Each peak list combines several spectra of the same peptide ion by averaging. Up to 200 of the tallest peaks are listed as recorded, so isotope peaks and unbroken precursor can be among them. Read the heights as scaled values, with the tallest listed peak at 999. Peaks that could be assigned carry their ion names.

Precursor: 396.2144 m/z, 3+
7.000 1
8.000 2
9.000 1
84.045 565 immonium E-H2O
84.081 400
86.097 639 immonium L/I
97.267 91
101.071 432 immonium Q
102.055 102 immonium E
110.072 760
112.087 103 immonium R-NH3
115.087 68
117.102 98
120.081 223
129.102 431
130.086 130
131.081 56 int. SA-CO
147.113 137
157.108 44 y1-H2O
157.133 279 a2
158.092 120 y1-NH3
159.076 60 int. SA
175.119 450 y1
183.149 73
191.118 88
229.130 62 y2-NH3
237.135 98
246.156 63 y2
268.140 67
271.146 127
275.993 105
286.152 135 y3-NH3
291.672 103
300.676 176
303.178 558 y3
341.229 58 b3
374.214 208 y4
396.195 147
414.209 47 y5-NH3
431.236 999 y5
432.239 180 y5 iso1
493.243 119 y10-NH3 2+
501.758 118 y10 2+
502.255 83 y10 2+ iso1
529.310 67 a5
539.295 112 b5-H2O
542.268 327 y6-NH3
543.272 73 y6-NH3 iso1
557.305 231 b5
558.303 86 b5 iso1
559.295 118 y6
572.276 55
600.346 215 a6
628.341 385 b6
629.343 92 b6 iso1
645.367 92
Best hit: AIRESAQGAGAR, 0.99
Mods: none
Elemental formula: C47H83N19O17
Calculated mass: 1185.6214 Da
Share of listed intensity explained: 67%
Protein match: Cell shape-determining protein MreB (mreB, P0A9X4)

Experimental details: Taxonomy: Escherichia coli. The method of fragmentation was HCD.